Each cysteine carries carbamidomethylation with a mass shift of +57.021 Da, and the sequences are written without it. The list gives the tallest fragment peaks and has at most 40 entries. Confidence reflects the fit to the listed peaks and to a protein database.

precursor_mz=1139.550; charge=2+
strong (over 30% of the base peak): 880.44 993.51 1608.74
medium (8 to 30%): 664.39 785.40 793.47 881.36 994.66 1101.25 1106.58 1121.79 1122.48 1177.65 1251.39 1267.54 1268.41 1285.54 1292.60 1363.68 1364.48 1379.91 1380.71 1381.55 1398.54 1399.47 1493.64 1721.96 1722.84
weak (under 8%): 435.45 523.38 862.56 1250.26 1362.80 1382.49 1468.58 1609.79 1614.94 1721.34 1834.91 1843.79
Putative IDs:
* AGNNSILDNSDALLSENDFLR	0.99
PTMs: none; Formula: C95H152N28O37; Calculated monoisotopic mass: 2277.0873 Da; Explained intensity: 82%; Cleavages seen: 13 of 20; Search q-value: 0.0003; Measured neutral mass: 2277.085 Da; Order taken from the database: A1-S5, N17-D18, F19-R21
Fragment ions:
435.45 y3
664.39 y5
785.40 b8
793.47 y6
862.56 y7-H2O
880.44 y7
993.51 y8
994.66 y8 M+1
1101.25 b11
1106.58 y9
1177.65 y10
1267.54 b13-H2O
1268.41 b13-NH3
1285.54 b13
1292.60 y11
1362.80 y12-NH3
1379.91 y12
1381.55 b14-NH3
1382.49 b14-NH3 M+1
1398.54 b14
1399.47 b14 M+1
1468.58 b15-NH3
1493.64 y13
1608.74 y14
1609.79 y14 M+1
1614.94 b16
1721.96 y15
1722.84 y15 M+1
1834.91 y16
1843.79 b18

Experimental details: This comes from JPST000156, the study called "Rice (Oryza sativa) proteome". The sample was obtained from Oryza sativa. Sample details: material: undifferentiated cultured cells; extract: tryptic digest. Protease: trypsin. The measurements were made on LTQ Orbitrap. Fragment tolerance: 0.5 m/z.